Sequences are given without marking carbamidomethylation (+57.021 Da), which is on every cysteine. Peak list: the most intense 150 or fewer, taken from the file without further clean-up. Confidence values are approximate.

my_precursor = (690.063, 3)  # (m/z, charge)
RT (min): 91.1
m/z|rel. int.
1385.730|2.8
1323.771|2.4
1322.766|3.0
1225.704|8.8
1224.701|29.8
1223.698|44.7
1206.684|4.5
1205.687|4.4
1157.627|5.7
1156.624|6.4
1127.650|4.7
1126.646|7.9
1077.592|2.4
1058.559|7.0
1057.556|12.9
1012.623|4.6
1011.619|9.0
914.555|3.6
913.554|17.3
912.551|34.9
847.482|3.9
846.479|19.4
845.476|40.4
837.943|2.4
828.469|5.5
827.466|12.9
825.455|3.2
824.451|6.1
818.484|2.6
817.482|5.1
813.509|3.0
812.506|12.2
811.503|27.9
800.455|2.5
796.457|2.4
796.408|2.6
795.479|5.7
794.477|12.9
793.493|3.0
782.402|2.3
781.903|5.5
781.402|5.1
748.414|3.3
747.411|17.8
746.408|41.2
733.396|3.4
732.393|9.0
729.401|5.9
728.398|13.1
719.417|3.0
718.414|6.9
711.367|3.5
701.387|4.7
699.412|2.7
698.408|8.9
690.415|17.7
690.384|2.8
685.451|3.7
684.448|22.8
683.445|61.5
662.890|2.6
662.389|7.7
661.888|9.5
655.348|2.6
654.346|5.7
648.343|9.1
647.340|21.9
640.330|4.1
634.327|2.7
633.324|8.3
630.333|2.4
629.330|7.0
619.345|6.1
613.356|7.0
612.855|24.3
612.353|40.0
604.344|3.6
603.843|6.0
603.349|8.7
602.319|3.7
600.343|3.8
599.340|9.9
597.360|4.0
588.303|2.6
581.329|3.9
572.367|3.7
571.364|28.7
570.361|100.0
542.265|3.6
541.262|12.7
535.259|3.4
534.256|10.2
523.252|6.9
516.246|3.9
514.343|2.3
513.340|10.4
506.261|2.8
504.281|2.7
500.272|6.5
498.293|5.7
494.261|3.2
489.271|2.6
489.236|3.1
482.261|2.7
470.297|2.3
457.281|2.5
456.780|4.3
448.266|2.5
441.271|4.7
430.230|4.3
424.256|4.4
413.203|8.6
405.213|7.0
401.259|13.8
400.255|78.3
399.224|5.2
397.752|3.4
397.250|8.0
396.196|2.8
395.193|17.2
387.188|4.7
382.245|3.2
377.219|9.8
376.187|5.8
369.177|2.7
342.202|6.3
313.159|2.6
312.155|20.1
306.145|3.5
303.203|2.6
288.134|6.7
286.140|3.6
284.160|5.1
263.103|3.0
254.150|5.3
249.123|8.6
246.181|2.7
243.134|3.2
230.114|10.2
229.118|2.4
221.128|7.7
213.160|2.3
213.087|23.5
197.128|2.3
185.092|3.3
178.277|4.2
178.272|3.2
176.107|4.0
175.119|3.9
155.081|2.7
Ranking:
1. FTGVEIVVPDVTQLGLPGVK - 99%
Modified residues: none | Elemental formula: C96H158N22O28 | Monoisotopic mass: 2067.1616 Da | Matched intensity: 83% | Backbone bonds with an ion: 17 of 19 | Organism: Saccharomyces cerevisiae | Neutral mass: 2067.167 Da | Order not fixed by the main ion series: F1-T2, V19-K20
Marked peaks:
155.081: internal-PG
185.092: internal-PD-28
197.128: internal-VP
213.087: internal-PD
213.160: internal-IV
221.128: a2
229.118: internal-VE
230.114: internal-TQ
243.134: internal-EI
246.181: y2
249.123: b2
254.150: internal-PGV
286.140: internal-GVE
288.134: b3-18
303.203: y3
306.145: b3
312.155: internal-VPD
313.159: internal-VPD 13C
342.202: internal-VEI
377.219: a4
382.245: y4-18
387.188: internal-TGVE
399.224: internal-GVEI
400.255: y4
401.259: y4 13C
405.213: b4
413.203: internal-PDVT
441.271: internal-VEIV
448.266: y9-17^2+
456.780: y9^2+
457.281: y9^2+ 13C
506.261: a5
513.340: y5
514.343: y5 13C
516.246: b5-18
534.256: b5
535.259: b5 13C
541.262: internal-PDVTQ
542.265: internal-PDVTQ 13C
570.361: y6
571.364: y6 13C
572.367: y6 13C2
603.349: y12-18^2+
603.843: y12-17^2+
604.344: y12-17^2+ 13C
612.353: y12^2+
612.855: y12^2+ 13C
613.356: y12^2+ 13C2
619.345: a6
629.330: b6-18
630.333: b6-18 13C
647.340: b6
648.343: b6 13C
654.346: internal-PDVTQL
655.348: internal-PDVTQL 13C
661.888: y13^2+
662.389: y13^2+ 13C
662.890: y13^2+ 13C2
683.445: y7
684.448: y7 13C
685.451: y7 13C2
718.414: a7
719.417: a7 13C
728.398: b7-18
729.401: b7-18 13C
746.408: b7
747.411: b7 13C
748.414: b7 13C2
794.477: y8-17
795.479: y8-17 13C
811.503: y8
812.506: y8 13C
813.509: y8 13C2
817.482: a8
818.484: a8 13C
827.466: b8-18
828.469: b8-18 13C
845.476: b8
846.479: b8 13C
847.482: b8 13C2
912.551: y9
913.554: y9 13C
914.555: y9 13C2
1011.619: y10
1012.623: y10 13C
1057.556: b10
1058.559: b10 13C
1126.646: y11
1127.650: y11 13C
1156.624: b11
1157.627: b11 13C
1205.687: y12-18
1206.684: y12-17
1223.698: y12
1224.701: y12 13C
1225.704: y12 13C2
1322.766: y13
1323.771: y13 13C
1385.730: b13

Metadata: Taxon: Saccharomyces cerevisiae. The peptides come from proteins digested with trypsin. The instrument used was Orbitrap Fusion Lumos.